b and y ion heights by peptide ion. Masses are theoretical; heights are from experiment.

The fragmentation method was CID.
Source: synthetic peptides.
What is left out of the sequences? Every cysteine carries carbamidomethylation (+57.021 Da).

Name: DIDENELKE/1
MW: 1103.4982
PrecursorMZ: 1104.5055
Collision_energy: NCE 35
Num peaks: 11
389.2395 20 y3
473.1878 10 b4
518.2820 50 y4
587.2308 20 b5
632.3250 90 y5
716.2733 430 b6
761.3676 160 y6
829.3574 240 b7
876.3945 80 y7
957.4524 999 b8
989.4786 180 y8

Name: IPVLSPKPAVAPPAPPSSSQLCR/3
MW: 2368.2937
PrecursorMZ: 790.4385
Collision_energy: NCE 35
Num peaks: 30
310.2125 20 b3
510.3286 20 b5
516.2505 320 y9^2+
537.3395 30 b11^2+
585.8659 50 b12^2+
600.2955 10 y11^2+
634.3923 20 b13^2+
648.8219 999 y12^2+
669.9108 160 b14^2+
684.3405 60 y13^2+
718.4372 20 b15^2+
733.8746 20 y14^2+
735.4763 20 b7
750.3563 10 y6
766.9636 20 b16^2+
769.3932 20 y15^2+
837.3883 20 y7
930.4935 40 y18^2+
934.4411 30 y8
961.5410 10 b20^2+
974.0095 30 y19^2+
1002.6346 40 b10
1030.5515 20 y20^2+
1031.4939 220 y9
1073.6718 410 b11
1080.0857 20 y21^2+
1102.5310 20 y10
1199.5837 60 y11
1296.6365 30 y12
1338.8143 100 b14

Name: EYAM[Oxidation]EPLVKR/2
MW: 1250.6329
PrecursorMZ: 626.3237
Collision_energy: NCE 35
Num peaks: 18
293.1132 43 b2
303.2139 217 y2
306.7132 43 y5^2+
402.2823 87 y3
444.7522 174 y7^2+
480.2708 652 y8^2+
511.1857 87 b4
515.3664 43 y4
539.2679 43 b9^2+
561.8024 565 y9^2+
612.4191 999 y5
640.2283 87 b5
741.4617 348 y6
888.4971 174 y7
949.4335 130 b8
959.5342 261 y8
1077.5286 87 b9
1122.5975 87 y9

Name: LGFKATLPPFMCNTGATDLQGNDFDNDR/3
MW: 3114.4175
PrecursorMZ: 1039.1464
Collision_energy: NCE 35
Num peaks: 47
404.1888 30 y3
414.7525 10 b8^2+
446.2762 10 b4
517.3133 20 b5
519.2158 30 y4
597.2627 20 y10^2+
618.3610 90 b6
666.2842 70 y5
705.3000 20 y12^2+
731.4450 490 b7
769.3293 20 y14^2+
781.3111 80 y6
789.8940 20 b14^2+
819.8531 20 y15^2+
828.4978 10 b8
853.9233 20 b16^2+
876.8746 30 y16^2+
895.3541 80 y7
904.4471 20 b17^2+
925.5505 20 b9
952.3755 290 y8
956.8900 30 y17^2+
961.9606 40 b18^2+
1018.5026 60 b19^2+
1022.4102 60 y18^2+
1072.6190 40 b10
1080.4341 80 y9
1082.5319 50 b20^2+
1168.0641 40 b22^2+
1193.5182 999 y10
1203.6594 50 b11
1225.5776 70 b23^2+
1249.5392 40 y22^2+
1300.0630 40 y23^2+
1308.5450 80 y11
1335.5815 20 y24^2+
1356.6252 40 b25^2+
1363.6901 30 b12
1409.5928 70 y12
1413.6467 30 b26^2+
1471.1602 40 b27^2+
1477.7330 10 b13
1480.6299 20 y13
1537.6514 50 y14
1578.7808 20 b14
1638.6990 10 y15
1706.8394 10 b16